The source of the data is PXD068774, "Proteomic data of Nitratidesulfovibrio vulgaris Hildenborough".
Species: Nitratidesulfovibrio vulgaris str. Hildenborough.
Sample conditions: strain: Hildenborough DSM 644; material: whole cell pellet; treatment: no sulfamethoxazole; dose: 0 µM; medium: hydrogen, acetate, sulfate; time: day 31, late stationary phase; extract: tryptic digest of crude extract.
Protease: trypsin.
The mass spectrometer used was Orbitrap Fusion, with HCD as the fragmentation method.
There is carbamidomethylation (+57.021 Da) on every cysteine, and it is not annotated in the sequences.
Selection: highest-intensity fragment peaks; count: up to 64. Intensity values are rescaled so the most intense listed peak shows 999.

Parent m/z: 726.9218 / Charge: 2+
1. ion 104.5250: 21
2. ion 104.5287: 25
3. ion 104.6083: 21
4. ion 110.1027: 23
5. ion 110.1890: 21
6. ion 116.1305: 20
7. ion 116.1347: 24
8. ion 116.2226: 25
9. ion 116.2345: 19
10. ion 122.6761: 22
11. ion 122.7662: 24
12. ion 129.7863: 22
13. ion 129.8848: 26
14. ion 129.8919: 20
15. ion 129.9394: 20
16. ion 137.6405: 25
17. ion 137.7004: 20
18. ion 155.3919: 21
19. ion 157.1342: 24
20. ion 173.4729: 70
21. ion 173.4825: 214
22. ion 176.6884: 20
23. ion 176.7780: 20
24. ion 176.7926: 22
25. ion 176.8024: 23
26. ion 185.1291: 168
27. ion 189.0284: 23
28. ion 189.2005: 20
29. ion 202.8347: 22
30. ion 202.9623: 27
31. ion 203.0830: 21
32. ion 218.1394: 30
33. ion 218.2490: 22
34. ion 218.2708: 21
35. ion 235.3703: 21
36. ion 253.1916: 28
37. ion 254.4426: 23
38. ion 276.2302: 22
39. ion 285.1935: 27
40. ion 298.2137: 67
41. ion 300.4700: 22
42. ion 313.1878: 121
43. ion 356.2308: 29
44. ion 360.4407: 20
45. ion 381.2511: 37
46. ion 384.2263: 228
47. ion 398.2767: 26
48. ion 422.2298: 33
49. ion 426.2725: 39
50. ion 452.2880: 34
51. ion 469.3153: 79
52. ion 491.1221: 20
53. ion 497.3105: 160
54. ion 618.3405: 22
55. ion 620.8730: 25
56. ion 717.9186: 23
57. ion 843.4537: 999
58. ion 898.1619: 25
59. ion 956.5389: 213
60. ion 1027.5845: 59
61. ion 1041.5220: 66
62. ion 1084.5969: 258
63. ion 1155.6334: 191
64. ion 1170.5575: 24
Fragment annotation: 157.1342 is a2, 185.1291 is b2, 298.2137 is b3, 313.1878 is internal AIAG, 398.2767 is a5, 422.2298 is y9^2, 426.2725 is b5, 469.3153 is a6, 497.3105 is b6, 618.3405 is y6, 717.9186 is parent-H2O^2, 843.4537 is y9, 956.5389 is y10, 1027.5845 is y11, 1084.5969 is y12, 1155.6334 is y13
Call: IAIAGALPGAAGIAMR (very likely, 90%)
Modified residues: none
Formula: C64H113N19O17S
Error: +0.5 ppm
Explained intensity: 61%
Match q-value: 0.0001
Organism: Nitratidesulfovibrio vulgaris